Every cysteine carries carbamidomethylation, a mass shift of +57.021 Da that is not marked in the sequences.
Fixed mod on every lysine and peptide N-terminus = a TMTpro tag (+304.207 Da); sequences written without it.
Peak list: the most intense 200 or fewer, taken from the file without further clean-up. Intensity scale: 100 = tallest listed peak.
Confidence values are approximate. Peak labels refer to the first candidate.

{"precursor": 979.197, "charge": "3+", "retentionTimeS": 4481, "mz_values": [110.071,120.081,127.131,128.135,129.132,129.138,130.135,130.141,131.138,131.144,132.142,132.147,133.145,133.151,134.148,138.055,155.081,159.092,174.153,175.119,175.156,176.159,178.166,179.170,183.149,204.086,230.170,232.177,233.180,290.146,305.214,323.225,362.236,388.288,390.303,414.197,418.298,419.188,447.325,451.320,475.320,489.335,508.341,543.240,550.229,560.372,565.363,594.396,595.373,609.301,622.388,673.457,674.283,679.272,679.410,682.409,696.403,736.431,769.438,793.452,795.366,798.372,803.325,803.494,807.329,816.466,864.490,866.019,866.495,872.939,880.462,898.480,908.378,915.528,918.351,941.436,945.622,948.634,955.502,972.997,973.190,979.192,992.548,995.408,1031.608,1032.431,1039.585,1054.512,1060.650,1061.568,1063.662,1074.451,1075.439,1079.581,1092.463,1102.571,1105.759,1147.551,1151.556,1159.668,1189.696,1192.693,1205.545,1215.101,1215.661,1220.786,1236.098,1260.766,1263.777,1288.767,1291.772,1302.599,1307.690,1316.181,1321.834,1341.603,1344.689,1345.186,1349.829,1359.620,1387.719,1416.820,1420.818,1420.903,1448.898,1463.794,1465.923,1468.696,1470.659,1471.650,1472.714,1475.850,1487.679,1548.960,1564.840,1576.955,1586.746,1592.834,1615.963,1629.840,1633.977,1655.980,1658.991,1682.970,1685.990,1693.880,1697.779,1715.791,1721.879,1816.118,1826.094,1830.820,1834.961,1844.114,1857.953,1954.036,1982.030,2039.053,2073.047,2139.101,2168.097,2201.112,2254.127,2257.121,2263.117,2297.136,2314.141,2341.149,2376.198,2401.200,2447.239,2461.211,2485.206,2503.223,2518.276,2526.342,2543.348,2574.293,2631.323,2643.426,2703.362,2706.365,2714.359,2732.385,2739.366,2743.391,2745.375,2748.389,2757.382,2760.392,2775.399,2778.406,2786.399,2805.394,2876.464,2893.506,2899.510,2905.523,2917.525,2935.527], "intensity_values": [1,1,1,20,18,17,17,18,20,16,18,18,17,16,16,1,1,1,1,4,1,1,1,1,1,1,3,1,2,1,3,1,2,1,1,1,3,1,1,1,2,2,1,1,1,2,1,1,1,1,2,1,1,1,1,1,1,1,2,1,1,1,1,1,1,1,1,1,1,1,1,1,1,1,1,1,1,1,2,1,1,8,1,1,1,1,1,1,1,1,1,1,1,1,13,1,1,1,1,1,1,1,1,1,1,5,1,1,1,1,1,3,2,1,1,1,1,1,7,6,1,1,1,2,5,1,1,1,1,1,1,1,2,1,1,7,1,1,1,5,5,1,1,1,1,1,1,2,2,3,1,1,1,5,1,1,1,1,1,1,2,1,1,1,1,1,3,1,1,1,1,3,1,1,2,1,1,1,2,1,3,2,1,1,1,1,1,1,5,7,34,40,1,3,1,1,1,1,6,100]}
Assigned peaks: y1 at 175.119; y2 at 290.146; y3 at 419.188; y4 at 550.229; y5 at 679.272; y6 at 807.329; y7 at 908.378; y8 at 995.408; y9 at 1092.463; y10 at 1205.545; y11 at 1302.599; y12 at 1359.620; y13 at 1487.679; y14 at 1586.746; y15 at 1715.791; y16 at 1830.820; y17 at 2263.117; y18 at 2376.198; y19 at 2447.239; y20 at 2518.276; b1 at 418.298; b2 at 489.335; b3 at 560.372; b4 at 673.457; b5 at 1105.759; b6 at 1220.786; b7 at 1349.829; b8 at 1448.898; b9 at 1576.955; b10 at 1633.977; b11^2+ at 866.019; b12 at 1844.114; y9-18 at 1074.451; y9-17 at 1075.439; y12-18 at 1341.603; y13-17 at 1470.659; y15-18 at 1697.779; b10-18 at 1615.963; b12-18 at 1826.094; a1 at 390.303; a7 at 1321.834; a8 at 1420.903; a9 at 1548.960; a12 at 1816.118; parent-18^3+ at 973.190; parent^3+ at 979.192; internal EVQG at 414.197; internal PSTQE at 543.240; internal PSTQEM at 674.283; whole tag at 305.214; tag reporter at 127.131; tag reporter at 128.135; tag reporter at 129.132; tag reporter at 129.138; tag reporter at 130.135; tag reporter at 130.141; tag reporter at 131.138; tag reporter at 131.144; tag reporter at 132.142; tag reporter at 132.147; tag reporter at 133.145; tag reporter at 133.151; tag reporter at 134.148; y13-17 isotope at 1471.650
Hits: {"LAALKDEVQGPIPSTQEMEDR": "99%"}
Mods: only the fixed ones
Share of listed intensity explained: 52%
Bonds covered: 20 of 20
Source protein: Zinc finger FYVE-type containing 19 (Zfyve19, A0A8I6GL48)
Residues: 169-189
Protein's organism: Rattus norvegicus

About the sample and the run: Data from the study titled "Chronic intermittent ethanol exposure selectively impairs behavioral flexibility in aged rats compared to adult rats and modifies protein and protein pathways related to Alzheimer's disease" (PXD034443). Source species: Rattus norvegicus. Conditions of this sample: material: hippocampus; time: aged (70 weeks old at start); tmt mix: ethanol gavage and water gavage rats; fraction: 4. The sample was digested using trypsin. Instrument for these spectra: Q Exactive HF.